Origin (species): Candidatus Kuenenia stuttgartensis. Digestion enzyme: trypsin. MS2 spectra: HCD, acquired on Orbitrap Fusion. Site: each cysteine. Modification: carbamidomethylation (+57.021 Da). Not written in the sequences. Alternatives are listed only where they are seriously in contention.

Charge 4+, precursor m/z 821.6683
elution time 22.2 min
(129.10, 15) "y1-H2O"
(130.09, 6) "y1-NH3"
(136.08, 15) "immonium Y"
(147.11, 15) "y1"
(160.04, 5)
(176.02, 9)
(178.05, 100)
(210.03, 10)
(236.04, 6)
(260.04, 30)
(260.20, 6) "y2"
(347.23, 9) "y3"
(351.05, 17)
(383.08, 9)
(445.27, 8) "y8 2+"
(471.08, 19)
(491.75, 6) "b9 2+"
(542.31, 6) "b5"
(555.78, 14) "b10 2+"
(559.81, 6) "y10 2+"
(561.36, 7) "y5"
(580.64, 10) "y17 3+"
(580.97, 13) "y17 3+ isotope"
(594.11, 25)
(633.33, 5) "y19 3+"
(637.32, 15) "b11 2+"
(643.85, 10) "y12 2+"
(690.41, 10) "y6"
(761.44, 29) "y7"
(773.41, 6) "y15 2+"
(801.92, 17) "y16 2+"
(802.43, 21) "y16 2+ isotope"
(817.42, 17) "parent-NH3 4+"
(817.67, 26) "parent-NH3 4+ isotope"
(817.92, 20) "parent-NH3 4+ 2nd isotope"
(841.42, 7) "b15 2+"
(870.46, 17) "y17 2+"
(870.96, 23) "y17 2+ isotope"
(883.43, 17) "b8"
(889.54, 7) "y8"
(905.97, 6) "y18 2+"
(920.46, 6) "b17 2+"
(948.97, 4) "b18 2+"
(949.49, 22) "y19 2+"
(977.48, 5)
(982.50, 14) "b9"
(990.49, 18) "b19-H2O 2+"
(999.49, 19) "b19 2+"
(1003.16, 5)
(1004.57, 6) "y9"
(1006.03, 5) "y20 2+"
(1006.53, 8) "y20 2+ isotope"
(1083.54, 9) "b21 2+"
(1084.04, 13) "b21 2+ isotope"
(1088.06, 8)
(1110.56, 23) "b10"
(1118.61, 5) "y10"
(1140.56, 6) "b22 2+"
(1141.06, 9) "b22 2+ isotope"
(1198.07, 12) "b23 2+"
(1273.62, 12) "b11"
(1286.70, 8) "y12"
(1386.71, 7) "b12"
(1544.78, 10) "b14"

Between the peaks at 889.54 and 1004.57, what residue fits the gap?
A gap of 115.03 fits aspartate (D), residue mass 115.03.

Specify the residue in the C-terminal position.
Lysine, symbol K.

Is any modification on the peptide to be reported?
Nope.

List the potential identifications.
SANLRPEDVQYISAHGTGTPANDKAETISIK [near certain]

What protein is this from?
3-oxoacyl-[acyl-carrier-protein] synthase 2 (fabF, Q1Q2X4, Kuenenia stuttgartiensis), residues 282 to 312.

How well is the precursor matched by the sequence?
We calculate m/z 821.6693, so the error is -1.2 ppm.

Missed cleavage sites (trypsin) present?
The enzyme failed to cut after K24, giving a count of 1.

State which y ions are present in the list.
y1, y2, y3, y5, y6, y7, y8, y9, y10, y12, y15, y16, y17, y18, y19 and y20.